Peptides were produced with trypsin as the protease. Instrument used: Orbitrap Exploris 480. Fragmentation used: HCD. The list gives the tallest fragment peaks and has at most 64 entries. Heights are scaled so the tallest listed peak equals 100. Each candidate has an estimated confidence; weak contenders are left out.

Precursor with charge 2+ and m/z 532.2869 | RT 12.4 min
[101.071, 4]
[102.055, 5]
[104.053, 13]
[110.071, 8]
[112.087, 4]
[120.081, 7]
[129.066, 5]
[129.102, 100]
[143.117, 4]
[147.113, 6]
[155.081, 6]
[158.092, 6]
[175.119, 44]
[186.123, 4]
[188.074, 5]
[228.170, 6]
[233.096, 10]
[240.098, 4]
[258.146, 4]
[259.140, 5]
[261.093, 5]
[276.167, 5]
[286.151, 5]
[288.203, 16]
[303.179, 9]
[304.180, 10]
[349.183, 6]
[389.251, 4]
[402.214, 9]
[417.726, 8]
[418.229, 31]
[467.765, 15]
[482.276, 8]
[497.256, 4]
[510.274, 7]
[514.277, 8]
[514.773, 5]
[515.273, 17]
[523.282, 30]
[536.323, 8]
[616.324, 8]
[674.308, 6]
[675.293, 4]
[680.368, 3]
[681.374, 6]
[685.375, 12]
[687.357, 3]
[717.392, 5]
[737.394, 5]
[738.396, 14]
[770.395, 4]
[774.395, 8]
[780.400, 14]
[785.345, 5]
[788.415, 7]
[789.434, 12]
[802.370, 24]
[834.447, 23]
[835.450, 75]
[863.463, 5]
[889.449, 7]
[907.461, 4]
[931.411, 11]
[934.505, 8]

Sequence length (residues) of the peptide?
8 residues.

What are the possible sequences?
EQNRFLTR
Conf.: 99%
Other possibilities: -

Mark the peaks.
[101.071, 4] immonium Q
[102.055, 5] a(1)
[104.053, 13] ?
[110.071, 8] ?
[112.087, 4] immonium R-NH3
[120.081, 7] immonium F
[129.066, 5] ?
[129.102, 100] ?
[143.117, 4] ?
[147.113, 6] ?
[155.081, 6] ?
[158.092, 6] y(1)-NH3
[175.119, 44] y(1)
[186.123, 4] ?
[188.074, 5] ?
[228.170, 6] ?
[233.096, 10] ?
[240.098, 4] b(2)-H2O
[258.146, 4] ?
[259.140, 5] y(2)-NH3
[261.093, 5] ?
[276.167, 5] y(2)
[286.151, 5] ?
[288.203, 16] ?
[303.179, 9] ?
[304.180, 10] ?
[349.183, 6] ?
[389.251, 4] y(3)
[402.214, 9] ?
[417.726, 8] ?
[418.229, 31] ?
[467.765, 15] y(7)++
[482.276, 8] ?
[497.256, 4] ?
[510.274, 7] ?
[514.277, 8] ?
[514.773, 5] ?
[515.273, 17] ?
[523.282, 30] prec-H2O++
[536.323, 8] y(4)
[616.324, 8] ?
[674.308, 6] ?
[675.293, 4] ?
[680.368, 3] ?
[681.374, 6] ?
[685.375, 12] ?
[687.357, 3] ?
[717.392, 5] ?
[737.394, 5] ?
[738.396, 14] ?
[770.395, 4] b(6)-H2O
[774.395, 8] ?
[780.400, 14] ?
[785.345, 5] ?
[788.415, 7] b(6)
[789.434, 12] y(6)-NH3
[802.370, 24] ?
[834.447, 23] ?
[835.450, 75] ?
[863.463, 5] ?
[889.449, 7] b(7)
[907.461, 4] ?
[931.411, 11] ?
[934.505, 8] y(7)